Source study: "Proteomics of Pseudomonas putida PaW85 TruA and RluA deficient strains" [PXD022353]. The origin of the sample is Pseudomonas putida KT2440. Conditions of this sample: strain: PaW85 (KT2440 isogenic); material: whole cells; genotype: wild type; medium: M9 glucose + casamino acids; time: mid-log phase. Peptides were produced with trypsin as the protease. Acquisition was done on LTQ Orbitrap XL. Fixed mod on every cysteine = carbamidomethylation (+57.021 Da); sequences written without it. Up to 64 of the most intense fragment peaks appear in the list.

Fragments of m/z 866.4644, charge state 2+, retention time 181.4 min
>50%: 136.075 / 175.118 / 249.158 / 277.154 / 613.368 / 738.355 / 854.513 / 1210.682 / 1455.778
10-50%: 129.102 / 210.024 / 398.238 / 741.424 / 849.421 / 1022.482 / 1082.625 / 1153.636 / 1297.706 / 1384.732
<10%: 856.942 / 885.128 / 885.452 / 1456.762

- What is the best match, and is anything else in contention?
  YLASSGADIIQPILDR
Certainty: 99%

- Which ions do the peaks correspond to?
  175.118: y1, 613.368: y5, 741.424: y6, 854.513: y7, 1082.625: y9, 1153.636: y10, 1210.682: y11, 1297.706: y12, 1384.732: y13, 1455.778: y14, 277.154: b2, 249.158: a2, 136.075: immonium Y